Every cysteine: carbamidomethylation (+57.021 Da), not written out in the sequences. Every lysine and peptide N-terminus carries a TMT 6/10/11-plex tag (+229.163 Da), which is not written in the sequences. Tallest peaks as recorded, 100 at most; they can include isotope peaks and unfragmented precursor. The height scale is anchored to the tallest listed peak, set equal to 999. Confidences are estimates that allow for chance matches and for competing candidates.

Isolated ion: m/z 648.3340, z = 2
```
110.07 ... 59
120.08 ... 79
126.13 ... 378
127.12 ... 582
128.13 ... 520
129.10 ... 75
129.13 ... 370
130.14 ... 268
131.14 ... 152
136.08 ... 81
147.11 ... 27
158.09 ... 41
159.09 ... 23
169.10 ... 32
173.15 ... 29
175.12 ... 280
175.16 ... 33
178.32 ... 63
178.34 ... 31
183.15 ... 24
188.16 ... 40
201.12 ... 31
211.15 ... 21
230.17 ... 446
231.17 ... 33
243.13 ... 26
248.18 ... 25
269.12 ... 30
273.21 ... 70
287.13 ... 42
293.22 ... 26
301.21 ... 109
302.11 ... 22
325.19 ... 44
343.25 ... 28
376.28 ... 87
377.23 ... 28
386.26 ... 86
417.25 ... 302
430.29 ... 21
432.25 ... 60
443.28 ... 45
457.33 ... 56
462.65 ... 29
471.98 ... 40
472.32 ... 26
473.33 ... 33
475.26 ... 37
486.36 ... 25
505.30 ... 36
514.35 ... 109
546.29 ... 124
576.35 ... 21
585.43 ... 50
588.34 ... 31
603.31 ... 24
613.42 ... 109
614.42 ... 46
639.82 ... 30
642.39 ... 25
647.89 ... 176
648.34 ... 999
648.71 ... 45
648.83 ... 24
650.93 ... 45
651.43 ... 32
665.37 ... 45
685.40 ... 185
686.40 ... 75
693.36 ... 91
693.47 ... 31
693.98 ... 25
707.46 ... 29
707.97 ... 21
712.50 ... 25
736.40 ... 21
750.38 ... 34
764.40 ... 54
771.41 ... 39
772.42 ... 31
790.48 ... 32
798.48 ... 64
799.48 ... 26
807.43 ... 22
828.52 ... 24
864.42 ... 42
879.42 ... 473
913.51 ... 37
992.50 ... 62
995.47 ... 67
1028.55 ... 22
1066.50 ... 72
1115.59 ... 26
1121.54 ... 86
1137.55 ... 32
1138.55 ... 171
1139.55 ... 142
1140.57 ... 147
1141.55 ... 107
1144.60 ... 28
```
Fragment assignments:
  175.12 y1
  417.25 y3
  603.31 y5
  750.38 y6
  864.42 y7
  995.47 y8
  301.21 b1
  432.25 b2
  546.29 b3
  693.36 b4
  764.40 b5
  879.42 b6
  992.50 b7
  1121.54 b8
  158.09 y1-17
  287.13 y2-17
  273.21 a1
  736.40 a5
  639.82 p-17^2
  120.08 imm. F
  230.17 cleaved tag
  126.13 reporter ion
  127.12 reporter ion
  128.13 reporter ion
  129.13 reporter ion
  130.14 reporter ion
  131.14 reporter ion
  231.17 cleaved tag M+1
Matches:
* AMNFADIER: very strong
Modified residues: only the fixed ones
Elemental formula: C53[13C]4H91N14[15N]O17S
Theoretical neutral mass: 1294.6543 Da
Precursor mass error: -0.6 ppm
Bonds covered: 8 of 8
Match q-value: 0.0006
Neutral mass: 1294.653 Da
Residues whose order the peaks leave open: none

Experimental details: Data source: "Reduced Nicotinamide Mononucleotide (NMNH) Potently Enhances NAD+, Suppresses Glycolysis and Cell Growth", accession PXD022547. Sample origin: Homo sapiens. Proteins were proteolysed with trypsin. Setup: Orbitrap Fusion Lumos, HCD.